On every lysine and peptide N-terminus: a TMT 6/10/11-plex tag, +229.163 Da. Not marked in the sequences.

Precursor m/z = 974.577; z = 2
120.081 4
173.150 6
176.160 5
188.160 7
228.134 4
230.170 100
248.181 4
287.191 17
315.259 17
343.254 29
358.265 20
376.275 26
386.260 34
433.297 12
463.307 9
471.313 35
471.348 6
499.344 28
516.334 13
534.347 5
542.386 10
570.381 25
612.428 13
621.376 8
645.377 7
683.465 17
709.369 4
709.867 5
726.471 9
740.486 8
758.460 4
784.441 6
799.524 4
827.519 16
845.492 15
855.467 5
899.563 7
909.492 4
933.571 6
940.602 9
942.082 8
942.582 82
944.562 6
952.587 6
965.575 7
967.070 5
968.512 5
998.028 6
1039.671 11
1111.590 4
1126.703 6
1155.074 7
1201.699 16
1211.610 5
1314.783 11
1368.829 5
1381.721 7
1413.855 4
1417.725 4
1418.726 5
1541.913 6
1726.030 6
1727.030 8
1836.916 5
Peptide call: IQVLGSLVSLEM[Oxidation]GK
Confidence: confident, 99%
PTMs: oxidation on M12
Cleavages seen: 13 of 13
Measured neutral mass: 1947.139 Da
Stretches of unproven order: none
Identified fragments: tag ion at 230.170 | prec-CH4SO++ at 942.582 | b2 at 471.313 | b1 at 343.254 | y1 at 376.275 | b3 at 570.381 | y1-H2O at 358.265 | b4 at 683.465 | a1 at 315.259 | b6 at 827.519 | y10-CH4SO at 1201.699 | y6-CH4SO at 845.492 | y3-CH4SO at 516.334 | y2 at 433.297 | b8 at 1039.671 | y11-CH4SO at 1314.783 | a3 at 542.386 | b7 at 940.602 | b5 at 740.486 | prec-H2O++ at 965.575 | y4-CH4SO at 645.377 | y7-CH4SO at 944.562 | y13-CH4SO at 1541.913 | b9 at 1126.703 | b11 at 1368.829 | y12-CH4SO at 1413.855 | y6 at 909.492 | a6 at 799.524 | y5-CH4SO at 758.460 | y4 at 709.369

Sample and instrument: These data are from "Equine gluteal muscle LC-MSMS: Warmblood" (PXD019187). Sample from Equus caballus. Snap-frozen gluteal muscle in RIPA buffer; FASP trypsin digest; C18 desalting; TMT10 labelling, pooled; OFFGEL fractionation into 12 fractions; EASY-nLC 1200 C18 nano-LC; Q Exactive HF-X, top 20 HCD. Recorded for this sample: strain: Warmblood; material: gluteus medius muscle; mixed groups: myofibrillar myopathy and control horses in one TMT10 set; extract: RIPA buffer protein extract, tryptic peptides. The protease here was trypsin.